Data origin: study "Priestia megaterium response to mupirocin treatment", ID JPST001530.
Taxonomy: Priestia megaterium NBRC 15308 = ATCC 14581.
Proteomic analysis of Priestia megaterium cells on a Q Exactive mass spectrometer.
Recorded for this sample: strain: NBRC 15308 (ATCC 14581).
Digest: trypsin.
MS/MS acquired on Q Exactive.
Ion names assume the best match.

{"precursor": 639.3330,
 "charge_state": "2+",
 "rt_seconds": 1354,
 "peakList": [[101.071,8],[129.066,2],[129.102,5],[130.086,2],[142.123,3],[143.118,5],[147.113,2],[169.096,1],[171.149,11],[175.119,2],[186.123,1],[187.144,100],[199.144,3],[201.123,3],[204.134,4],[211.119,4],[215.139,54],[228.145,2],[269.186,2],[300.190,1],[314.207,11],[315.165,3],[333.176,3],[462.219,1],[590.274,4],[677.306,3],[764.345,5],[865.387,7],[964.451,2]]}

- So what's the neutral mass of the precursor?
  Result 1276.651 Da; calc: (m/z − 1.00728) × 2.

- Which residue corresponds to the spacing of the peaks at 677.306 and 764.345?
  The difference is 87.039, which corresponds to serine (S), residue mass 87.032.

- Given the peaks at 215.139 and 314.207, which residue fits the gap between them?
  The gap amounts to 99.068; the matching residue is valine (V) at residue mass 99.068.

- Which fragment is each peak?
    101.071 GA-CO internal
  129.066 GA internal
  129.102 y1-H2O
  130.086 y1-NH3
  147.113 y1
  171.149 VV-CO internal
  186.123 y2-H2O
  187.144 a2
  199.144 VV internal
  201.123 VT internal
  204.134 y2
  215.139 b2
  300.190 VVT internal
  314.207 b3
  315.165 y3-H2O
  333.176 y3
  462.219 y4
  590.274 y6
  677.306 y7
  764.345 y8
  865.387 y9
  964.451 y10

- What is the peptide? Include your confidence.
  - TIVVTSSGAEEGK [0.99]

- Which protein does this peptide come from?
  non-specific protein-tyrosine kinase (ywqD, A0A0B6A6P9), residues 52 to 64.

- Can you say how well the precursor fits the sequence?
  The computed m/z is 639.3328; the error is therefore +0.3 ppm.

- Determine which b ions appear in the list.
  b2 and b3.